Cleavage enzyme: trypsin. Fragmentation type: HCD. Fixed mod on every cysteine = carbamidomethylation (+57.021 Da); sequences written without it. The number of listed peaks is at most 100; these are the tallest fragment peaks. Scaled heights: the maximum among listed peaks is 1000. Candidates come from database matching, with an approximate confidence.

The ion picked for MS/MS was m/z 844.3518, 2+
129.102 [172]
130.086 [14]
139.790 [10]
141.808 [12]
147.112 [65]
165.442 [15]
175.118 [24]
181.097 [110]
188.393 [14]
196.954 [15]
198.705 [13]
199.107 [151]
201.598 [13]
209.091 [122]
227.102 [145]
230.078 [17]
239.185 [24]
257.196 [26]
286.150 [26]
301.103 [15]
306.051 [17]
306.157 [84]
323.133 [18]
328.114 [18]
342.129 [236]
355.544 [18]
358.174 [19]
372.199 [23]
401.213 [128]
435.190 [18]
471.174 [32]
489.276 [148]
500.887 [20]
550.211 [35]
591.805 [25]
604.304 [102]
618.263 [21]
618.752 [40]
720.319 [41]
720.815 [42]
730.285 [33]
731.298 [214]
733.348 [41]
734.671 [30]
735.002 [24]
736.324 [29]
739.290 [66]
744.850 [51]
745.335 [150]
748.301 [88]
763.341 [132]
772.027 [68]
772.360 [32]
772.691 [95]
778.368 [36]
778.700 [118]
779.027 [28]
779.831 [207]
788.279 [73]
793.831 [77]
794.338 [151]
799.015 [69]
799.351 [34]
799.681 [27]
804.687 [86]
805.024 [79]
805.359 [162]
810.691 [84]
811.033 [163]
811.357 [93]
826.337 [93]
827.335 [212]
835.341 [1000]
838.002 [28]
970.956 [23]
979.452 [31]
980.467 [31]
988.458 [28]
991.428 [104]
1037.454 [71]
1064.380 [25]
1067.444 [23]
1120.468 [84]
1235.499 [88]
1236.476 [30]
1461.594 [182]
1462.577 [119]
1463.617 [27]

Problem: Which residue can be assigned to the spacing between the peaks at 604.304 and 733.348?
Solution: The residue mass of glutamate (E) is 129.043, which matches the gap of 129.044.

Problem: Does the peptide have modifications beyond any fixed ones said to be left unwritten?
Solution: No, none.

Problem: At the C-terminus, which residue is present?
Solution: K, that is, lysine.

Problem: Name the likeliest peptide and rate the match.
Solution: EPPEDEEEEDGREK
Probability correct: 99%
Next best: n/a

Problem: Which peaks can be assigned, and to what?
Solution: 129.102 (y1-H2O); 130.086 (y1-NH3); 147.112 (y1); 199.107 (a2); 209.091 (b2-H2O); 227.102 (b2); 286.150 (int RE); 342.129 (int PED); 435.190 (b4-H2O); 471.174 (int PEDE); 489.276 (y4); 550.211 (b5-H2O); 604.304 (y5); 731.298 (y12^2); 733.348 (y6); 779.831 (y13^2); 835.341 (precursor-H2O^2); 991.428 (y8); 1120.468 (y9); 1235.499 (y10); 1461.594 (y12)

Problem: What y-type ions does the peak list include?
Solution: y1, y4, y5, y6, y8, y9, y10, y12 and y13.